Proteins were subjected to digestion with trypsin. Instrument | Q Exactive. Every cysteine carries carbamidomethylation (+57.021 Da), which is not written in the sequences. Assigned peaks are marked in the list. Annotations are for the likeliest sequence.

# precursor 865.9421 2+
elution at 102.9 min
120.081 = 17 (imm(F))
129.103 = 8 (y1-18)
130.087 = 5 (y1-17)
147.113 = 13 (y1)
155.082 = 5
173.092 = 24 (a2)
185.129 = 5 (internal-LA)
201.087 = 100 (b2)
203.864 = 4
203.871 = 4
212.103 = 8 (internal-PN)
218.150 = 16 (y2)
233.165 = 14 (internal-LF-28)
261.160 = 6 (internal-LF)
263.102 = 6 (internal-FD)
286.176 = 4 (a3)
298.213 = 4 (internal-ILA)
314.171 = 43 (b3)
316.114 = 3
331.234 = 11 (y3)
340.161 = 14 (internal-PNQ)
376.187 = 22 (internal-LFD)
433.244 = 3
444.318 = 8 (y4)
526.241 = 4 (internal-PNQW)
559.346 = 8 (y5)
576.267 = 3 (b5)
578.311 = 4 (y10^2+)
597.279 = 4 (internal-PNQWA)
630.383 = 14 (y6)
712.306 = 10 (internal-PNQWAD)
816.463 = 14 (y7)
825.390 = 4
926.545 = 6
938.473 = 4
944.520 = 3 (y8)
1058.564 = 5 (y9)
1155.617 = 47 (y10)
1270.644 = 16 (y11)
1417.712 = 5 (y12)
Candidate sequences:
* AELFDPNQWADILAK, very high
Modifications: none
Monoisotopic mass: 1729.8675 Da
Intensity explained: 93%
Backbone bonds with an ion: 13 of 14
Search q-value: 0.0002
Precursor neutral mass: 1729.870 Da
Order not shown by the fragments: A1-E2